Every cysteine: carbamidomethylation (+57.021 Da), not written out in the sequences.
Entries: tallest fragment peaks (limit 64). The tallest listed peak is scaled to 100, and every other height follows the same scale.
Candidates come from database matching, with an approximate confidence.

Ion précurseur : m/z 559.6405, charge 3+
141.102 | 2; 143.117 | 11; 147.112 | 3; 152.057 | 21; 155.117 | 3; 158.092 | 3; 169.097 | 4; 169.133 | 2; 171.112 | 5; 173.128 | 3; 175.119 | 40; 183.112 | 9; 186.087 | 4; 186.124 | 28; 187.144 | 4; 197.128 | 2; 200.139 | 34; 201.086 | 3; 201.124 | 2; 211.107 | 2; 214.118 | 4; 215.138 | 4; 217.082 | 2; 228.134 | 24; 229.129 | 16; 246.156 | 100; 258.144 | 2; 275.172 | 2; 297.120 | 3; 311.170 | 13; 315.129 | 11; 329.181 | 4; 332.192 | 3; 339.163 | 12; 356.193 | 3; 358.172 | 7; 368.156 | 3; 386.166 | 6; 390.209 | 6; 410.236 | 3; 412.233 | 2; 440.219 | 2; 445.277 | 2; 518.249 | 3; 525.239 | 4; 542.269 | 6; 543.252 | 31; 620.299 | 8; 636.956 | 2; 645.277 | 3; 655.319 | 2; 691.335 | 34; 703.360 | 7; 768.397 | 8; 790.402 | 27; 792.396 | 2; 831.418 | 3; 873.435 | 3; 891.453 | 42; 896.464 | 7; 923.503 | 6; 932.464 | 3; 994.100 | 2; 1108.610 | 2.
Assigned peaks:
* 147.112 = y1 +K
* 275.172 = y2 +Q
* 412.233 = y3 +H
* 655.319 = y5 +NE
* 768.397 = y6 +L
* 896.464 = y7 +Q
* 1108.610 = y9 +LV
* 214.118 = b2 +NV
* 258.144 = y2-NH3
* 440.219 = y7-NH3(2+)
* 186.124 = a2
Proposed peptide: NVQVQLVQLNEHQK
Probability correct: 0.90
Alternative assignments: none in contention
Mods: none
Molecular formula: C72H121N23O23
Calculated monoisotopic mass: 1675.9006 Da
Bonds covered: 8 of 13
Measured neutral mass: 1675.900 Da

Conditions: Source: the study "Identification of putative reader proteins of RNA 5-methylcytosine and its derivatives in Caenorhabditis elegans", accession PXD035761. Sampled organism(s): Caenorhabditis elegans. Conditions of this sample: material: whole worm lysate, RNA bait pulldown; time: gravid adult; medium: NGM plates with E. coli HB101. Enzyme used for proteolysis: trypsin. The experiment used Q Exactive as its mass spectrometer. The software merged each recognised isotope cluster into one peak at charge 1.